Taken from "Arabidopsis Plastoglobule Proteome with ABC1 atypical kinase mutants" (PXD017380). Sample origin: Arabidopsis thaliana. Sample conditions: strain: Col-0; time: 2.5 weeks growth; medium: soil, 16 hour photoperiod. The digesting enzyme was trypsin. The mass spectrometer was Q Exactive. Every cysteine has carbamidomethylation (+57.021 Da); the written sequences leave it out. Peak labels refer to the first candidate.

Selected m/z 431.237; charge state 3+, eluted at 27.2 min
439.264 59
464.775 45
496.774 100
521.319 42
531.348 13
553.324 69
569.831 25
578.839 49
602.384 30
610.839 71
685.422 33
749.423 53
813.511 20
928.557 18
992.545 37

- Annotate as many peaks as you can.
  y8^2: 439.264
y9-CH4SO^2: 464.775
y9^2: 496.774
y10-CH4SO^2: 521.319
y5: 531.348
y10^2: 553.324
y6: 602.384
y11^2: 610.839
y7-CH4SO: 685.422
y7: 749.423
y9: 992.545

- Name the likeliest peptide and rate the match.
    ADIDKM(+15.99)ATGLIK (99%)

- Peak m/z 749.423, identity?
  At m/z 749.423: y7, corresponding to the last 7 residues (MATGLIK), charge 1+.

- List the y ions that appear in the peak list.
  y5, y6, y7, y8, y9, y10 and y11.

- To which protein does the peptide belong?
  Elongation factor G, chloroplastic (CPEFG, Q9SI75), residues 505 to 516; it is shared, with other genes numbering 3.

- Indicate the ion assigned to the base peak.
  m/z 496.774 is labelled y9^2, which refers to the last 9 residues (DKMATGLIK), charge 2+.